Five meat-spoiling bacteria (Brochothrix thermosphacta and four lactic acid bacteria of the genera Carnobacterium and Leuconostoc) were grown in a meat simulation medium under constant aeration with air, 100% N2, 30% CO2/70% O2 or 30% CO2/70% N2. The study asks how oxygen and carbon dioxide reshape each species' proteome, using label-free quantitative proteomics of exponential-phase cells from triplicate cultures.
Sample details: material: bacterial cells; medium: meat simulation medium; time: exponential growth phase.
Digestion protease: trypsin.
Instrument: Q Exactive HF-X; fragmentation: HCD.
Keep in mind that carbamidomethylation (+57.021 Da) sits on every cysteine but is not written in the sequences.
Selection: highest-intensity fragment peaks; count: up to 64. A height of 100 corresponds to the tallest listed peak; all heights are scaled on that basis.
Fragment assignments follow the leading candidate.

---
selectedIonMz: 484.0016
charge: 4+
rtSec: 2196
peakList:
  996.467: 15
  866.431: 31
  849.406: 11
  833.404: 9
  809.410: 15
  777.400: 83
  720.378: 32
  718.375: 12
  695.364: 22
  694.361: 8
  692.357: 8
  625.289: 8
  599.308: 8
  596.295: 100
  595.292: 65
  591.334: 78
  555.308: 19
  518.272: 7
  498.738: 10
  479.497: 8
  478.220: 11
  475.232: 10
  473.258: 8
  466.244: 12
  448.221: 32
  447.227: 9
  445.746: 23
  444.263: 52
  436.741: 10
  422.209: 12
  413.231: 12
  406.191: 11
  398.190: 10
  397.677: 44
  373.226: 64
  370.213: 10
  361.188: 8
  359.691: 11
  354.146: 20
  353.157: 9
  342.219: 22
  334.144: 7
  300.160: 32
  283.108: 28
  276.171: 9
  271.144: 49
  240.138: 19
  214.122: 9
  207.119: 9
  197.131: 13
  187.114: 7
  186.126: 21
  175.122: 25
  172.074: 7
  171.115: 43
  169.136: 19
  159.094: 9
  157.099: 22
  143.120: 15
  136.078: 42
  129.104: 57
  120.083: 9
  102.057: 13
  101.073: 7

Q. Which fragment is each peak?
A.
y1 +R	175.122
y2 +T	276.171
y3 +H	413.231
y3++	207.119
y5 +AA	555.308
y6 +Y	718.375
y6++	359.691
y7 +D	833.404
y8 +Y	996.467
y8++	498.738
b3-NH3	283.108
b4-NH3	354.146
b5-H2O	466.244
b6-H2O	595.292
b11-H2O++	599.308
a1	101.073
prec-H2O++++	479.497
imm E	102.057
imm Y	136.078

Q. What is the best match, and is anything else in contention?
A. QGNAIEKPVYDYAAHTR
Confidence: 99%
Another precursor seems to contribute: VGNVFSADR, 2+, precursor 482.76. Ions: b2 157.099, b3 271.144, y3 361.188, b4 370.213, y4 448.221, y6 694.361